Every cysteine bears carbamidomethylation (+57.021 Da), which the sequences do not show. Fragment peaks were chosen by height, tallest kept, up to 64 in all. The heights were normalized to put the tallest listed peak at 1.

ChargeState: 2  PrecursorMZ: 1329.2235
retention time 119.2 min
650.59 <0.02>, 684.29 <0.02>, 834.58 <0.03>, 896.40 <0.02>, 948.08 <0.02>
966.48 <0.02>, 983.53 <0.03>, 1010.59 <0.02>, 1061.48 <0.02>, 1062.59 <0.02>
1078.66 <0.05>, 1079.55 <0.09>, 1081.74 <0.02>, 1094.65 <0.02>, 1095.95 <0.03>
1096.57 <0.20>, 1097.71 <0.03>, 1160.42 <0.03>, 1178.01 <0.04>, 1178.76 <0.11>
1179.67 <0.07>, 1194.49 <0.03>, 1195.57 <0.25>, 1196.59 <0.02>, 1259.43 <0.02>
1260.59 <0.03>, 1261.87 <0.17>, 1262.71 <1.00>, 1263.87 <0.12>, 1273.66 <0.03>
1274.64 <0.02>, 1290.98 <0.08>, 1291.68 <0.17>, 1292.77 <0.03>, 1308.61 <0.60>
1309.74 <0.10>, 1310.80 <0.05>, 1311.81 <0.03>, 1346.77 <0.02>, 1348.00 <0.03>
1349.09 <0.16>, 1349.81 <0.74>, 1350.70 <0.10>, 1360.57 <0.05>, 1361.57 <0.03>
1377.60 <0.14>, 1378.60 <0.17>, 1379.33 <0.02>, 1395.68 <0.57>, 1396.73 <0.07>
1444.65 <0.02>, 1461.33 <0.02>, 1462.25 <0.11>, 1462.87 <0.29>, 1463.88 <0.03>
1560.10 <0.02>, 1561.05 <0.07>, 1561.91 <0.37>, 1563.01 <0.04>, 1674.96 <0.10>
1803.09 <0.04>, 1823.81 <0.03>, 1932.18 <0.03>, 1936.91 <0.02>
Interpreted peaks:
834.58	y8
1094.65	y10
1262.71	y12
1349.81	y13
1462.87	y14
1561.91	y15
1674.96	y16
1803.09	y17
1932.18	y18
983.53	b9
1096.57	b10
1195.57	b11
1308.61	b12
1395.68	b13
1823.81	b17
1936.91	b18
966.48	b9-NH3
1079.55	b10-NH3
1291.68	b12-NH3
1377.60	b13-H2O
1378.60	b13-NH3
1097.71	b10 isotope
1196.59	b11 isotope
1263.87	y12 isotope
1292.77	b12-NH3 isotope
1309.74	b12 isotope
1350.70	y13 isotope
1396.73	b13 isotope
1463.88	y14 isotope
1563.01	y15 isotope
Proposed peptide: NANPSELEQIVLSPAFILAAESLPK(+6.02)
Chance of being right: 99%
Precursor error: -3.6 ppm
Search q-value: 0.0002
From protein: Collagen alpha-3(VI) chain (Col6a3, E9PWQ3)
Organism: Mus musculus
Observed mass: 2656.432 Da
Residues whose order the peaks leave open: N1-L7, P14-A15, F16-I17, A19-K25

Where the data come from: Organism of origin: Mus musculus. Digestion: trypsin. These spectra were measured on LTQ Orbitrap. Fragment tolerance: 0.5 m/z.